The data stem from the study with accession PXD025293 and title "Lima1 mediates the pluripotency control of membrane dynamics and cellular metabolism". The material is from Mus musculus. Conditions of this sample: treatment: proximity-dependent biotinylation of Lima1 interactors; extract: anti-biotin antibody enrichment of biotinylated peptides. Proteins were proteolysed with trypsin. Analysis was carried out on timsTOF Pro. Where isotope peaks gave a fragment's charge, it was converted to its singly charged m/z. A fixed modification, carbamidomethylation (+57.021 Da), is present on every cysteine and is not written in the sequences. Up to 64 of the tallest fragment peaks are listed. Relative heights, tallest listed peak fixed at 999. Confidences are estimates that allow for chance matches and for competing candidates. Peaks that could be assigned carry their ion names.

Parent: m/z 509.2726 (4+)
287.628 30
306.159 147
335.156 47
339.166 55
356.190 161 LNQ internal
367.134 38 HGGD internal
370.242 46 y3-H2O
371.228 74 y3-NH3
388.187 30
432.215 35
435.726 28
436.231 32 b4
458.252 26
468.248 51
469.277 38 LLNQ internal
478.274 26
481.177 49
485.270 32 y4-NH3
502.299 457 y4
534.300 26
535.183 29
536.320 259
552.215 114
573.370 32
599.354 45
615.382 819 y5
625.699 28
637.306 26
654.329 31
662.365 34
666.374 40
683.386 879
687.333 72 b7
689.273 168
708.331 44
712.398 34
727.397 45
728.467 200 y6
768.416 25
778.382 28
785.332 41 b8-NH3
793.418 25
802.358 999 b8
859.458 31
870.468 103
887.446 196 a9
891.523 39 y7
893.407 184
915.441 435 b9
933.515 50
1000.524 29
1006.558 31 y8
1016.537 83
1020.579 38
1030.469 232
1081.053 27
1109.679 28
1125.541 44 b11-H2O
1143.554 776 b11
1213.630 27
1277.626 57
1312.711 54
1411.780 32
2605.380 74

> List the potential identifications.
IHANHGGDIIDYLLNQLK 99%

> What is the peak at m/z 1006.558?
m/z 1006.558 corresponds to y8, i.e. the last 8 residues (DYLLNQLK), charge 1+.

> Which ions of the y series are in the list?
y4, y5, y6, y7 and y8.